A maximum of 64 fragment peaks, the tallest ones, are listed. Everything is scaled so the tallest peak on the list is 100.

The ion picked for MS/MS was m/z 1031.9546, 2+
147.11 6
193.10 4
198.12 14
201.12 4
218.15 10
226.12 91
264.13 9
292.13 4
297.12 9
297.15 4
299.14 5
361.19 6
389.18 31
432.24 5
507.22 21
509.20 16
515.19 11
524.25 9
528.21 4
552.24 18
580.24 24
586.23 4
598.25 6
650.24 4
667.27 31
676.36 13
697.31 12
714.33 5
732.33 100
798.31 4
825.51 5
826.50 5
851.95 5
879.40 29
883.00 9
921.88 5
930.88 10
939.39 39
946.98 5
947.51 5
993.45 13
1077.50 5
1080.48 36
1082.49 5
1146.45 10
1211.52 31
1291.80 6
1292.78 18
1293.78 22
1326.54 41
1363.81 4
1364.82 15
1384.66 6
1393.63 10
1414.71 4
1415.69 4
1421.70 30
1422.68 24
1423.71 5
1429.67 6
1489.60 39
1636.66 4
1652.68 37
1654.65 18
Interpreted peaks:
| m/z | ion |
|---|---|
| 147.11 | y1 +K |
| 218.15 | y2 +A |
| 507.22 | y4 +C[+57.0215]E |
| 732.33 | y6 +PQ |
| 879.40 | y7 +F |
| 993.45 | y8 +N |
| 1080.48 | y9 +S |
| 1211.52 | y10 +M |
| 1326.54 | y11 +D |
| 1489.60 | y12 +Y |
| 1652.68 | y13 +Y |
| 939.39 | y15++ +PQ |
| 201.12 | y2-NH3 |
| 714.33 | y6-H2O |
| 930.88 | y15-NH3++ |
| 198.12 | internal PQ-CO |
| 226.12 | internal PQ |
| 264.13 | internal QY-CO |
| 292.13 | internal QY |
| 297.15 | internal APQ |
| 389.18 | internal PQY |
| 515.19 | internal PQC[+57.0215]E |
| 552.24 | internal PQYY |
| 586.23 | internal PQC[+57.0215]EA |
| 667.27 | internal PQYYD |
| 798.31 | internal PQYYDM |
Best hit: IAPQYYDMSNFPQC[+57.0215]EAK selected as M+1 0.90
Matched intensity: 65%
Neutral mass: 2061.895 Da (M+1 peak)
Order not fixed by the main ion series: I1-A2, P3-Q4, P12-Q13, C14-E15

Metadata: Taxon: Homo sapiens. The sample: run type: fraction series; strain: MHCC97H; material: cells; health: hepatocellular carcinoma; method: Q Exactive, data-dependent LC-MS/MS; fraction: fraction 6. Fragmentation | HCD.